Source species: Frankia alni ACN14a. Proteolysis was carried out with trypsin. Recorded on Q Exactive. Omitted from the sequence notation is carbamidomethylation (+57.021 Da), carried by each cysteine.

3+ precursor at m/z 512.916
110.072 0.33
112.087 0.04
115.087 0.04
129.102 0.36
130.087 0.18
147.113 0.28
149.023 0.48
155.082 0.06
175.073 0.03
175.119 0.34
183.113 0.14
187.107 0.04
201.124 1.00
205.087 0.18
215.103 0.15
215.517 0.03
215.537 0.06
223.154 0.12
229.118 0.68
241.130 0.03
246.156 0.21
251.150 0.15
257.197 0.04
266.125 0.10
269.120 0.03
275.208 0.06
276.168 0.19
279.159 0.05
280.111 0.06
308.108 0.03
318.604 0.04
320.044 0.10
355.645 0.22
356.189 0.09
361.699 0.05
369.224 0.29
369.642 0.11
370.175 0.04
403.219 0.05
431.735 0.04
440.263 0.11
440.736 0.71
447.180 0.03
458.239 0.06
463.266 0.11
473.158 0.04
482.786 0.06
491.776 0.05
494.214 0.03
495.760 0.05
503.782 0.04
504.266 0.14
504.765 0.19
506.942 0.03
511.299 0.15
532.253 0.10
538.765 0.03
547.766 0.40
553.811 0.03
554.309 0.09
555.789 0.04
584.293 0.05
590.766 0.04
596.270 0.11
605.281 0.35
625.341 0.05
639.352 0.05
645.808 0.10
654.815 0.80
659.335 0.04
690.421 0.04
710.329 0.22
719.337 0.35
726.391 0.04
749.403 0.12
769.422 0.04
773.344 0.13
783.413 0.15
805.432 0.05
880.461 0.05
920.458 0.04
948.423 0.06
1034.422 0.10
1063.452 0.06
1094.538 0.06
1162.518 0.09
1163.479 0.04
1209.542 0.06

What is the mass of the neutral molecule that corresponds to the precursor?
M = (m/z − 1.00728) × 3 = 1535.726 Da.

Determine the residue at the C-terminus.
It is lysine (K).

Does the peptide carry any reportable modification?
No modification to report.

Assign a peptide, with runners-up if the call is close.
VEVDSSDDRMQKK
Confidence in the match: secure

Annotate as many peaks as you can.
147.11: y1 +K | 275.21: y2 +K | 805.43: y6 | 403.22: y6 2+ | 920.46: y7 +D | 1094.54: y9 +SS | 547.77: y9 2+ | 1209.54: y10 +D | 605.28: y10 2+ | 654.82: y11 2+ +V | 719.34: y12 2+ +E | 229.12: b2 +VE | 129.10: y1-H2O | 130.09: y1-NH3 | 257.20: y2-H2O | 538.77: y9-H2O 2+ | 596.27: y10-H2O 2+ | 645.81: y11-H2O 2+ | 710.33: y12-H2O 2+ | 201.12: a2 | 112.09: Imm-R-NH3